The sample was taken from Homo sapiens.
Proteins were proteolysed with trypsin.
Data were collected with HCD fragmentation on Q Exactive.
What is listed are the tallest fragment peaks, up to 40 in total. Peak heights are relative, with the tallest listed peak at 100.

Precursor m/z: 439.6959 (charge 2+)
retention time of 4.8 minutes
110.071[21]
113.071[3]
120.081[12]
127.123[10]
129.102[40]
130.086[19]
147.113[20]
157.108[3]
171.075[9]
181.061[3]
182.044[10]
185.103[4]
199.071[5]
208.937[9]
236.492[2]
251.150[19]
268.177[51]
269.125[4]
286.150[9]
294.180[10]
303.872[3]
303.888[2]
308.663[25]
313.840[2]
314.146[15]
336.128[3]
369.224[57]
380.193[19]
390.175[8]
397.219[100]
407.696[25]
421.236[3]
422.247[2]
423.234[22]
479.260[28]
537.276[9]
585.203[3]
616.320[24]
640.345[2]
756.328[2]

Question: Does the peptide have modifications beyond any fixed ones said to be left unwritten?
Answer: Yes, the peptide has oxidation on M2.

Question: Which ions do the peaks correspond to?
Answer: y1 147.113, y2 294.180, y4 479.260, y5 616.320, y5^2 308.663, b5 585.203, y1-H2O 129.102, y1-NH3 130.086, b2-CH4SO 199.071, b3-CH4SO 336.128, precursor-CH4SO^2 407.696, Imm-H 110.071, Imm-F 120.081

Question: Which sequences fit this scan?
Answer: {"DM(+15.99)HGQFK": "99%"}

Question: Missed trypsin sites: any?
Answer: None were missed.

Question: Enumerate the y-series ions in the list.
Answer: y1, y2, y4 and y5.

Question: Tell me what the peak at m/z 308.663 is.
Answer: It is y5^2 at m/z 308.663: the last 5 residues (HGQFK), charge 2+.